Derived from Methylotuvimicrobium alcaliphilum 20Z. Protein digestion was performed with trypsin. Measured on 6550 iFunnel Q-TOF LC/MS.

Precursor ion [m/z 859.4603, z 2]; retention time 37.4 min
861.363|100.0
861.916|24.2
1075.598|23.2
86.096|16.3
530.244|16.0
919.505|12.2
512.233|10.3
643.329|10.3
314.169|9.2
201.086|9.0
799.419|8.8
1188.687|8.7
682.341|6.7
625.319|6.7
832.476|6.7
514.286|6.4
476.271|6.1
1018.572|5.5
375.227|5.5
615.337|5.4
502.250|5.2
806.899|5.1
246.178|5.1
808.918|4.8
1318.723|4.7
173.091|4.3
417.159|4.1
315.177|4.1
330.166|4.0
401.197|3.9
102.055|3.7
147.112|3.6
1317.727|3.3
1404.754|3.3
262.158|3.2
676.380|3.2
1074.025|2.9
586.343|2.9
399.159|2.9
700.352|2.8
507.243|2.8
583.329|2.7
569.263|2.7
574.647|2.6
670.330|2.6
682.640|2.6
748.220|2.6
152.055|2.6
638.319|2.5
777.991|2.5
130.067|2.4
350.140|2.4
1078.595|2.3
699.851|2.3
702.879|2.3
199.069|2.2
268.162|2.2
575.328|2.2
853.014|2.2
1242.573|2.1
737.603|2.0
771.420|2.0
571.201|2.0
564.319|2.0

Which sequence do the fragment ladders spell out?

Neutral precursor mass: 1716.906 Da, from m/z 859.4603 at charge 2+.

The y ions, taken from the C-terminus, build up from water plus a proton (19.018):
y1 147.112: +128.094 = K
y2 246.178: +99.066 = V
y3 375.227: +129.049 = E
y4 476.271: +101.044 = T
y6 676.380: +200.109 = a mass that would fit L/I + S, or T + V
y ion 832.476: +156.096 = a mass that would fit R, or G + V
y ion 919.505: +87.029 = S
y ion 1018.572: +99.067 = V
y ion 1075.598: +57.026 = G
y ion 1188.687: +113.089 = L/I
y ion 1317.727: +129.040 = E
y ion 1404.754: +87.027 = S
Remaining mass between the last y ion and MH+: 313.16 = an unread stretch

b series, N-terminal end first, starting from the mass of a proton (1.007):
b2 201.086: +200.079 = a mass that would fit A + E, or C + P
b3 314.169: +113.083 = L/I
b4 401.197: +87.028 = S
b5 530.244: +129.047 = E
b6 643.329: +113.085 = L/I
b7 700.352: +57.023 = G
b8 799.419: +99.067 = V

The steps fix {200.079}LSELGVS{156.096}{200.109}TEVK, where a mass stands for residues that they leave open. Leu and Ile weigh the same, so both are written L.

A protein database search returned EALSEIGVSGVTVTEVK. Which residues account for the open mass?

The gap of 200.079 is EA, calculated 200.080.
The gap of 156.096 is GV, calculated 156.090.
The gap of 200.109 is TV, calculated 200.116.
The whole peptide comes to 1716.915 Da, against 1716.906 measured.

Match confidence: confident
Annotated peaks: 147.112: y1 | 246.178: y2 | 375.227: y3 | 476.271: y4 | 676.380: y6 | 832.476: y8 | 919.505: y9 | 1018.572: y10 | 1075.598: y11 | 1188.687: y12 | 1317.727: y13 | 1404.754: y14 | 702.879: y14++ | 201.086: b2 | 314.169: b3 | 401.197: b4 | 530.244: b5 | 643.329: b6 | 700.352: b7 | 799.419: b8 | 512.233: b5-H2O | 625.319: b6-H2O | 682.341: b7-H2O | 102.055: a1 | 173.091: a2 | 502.250: a5 | 615.337: a6 | 771.420: a8 | 330.166: int LSE | 86.096: immonium L/I | 1318.723: y13 M+1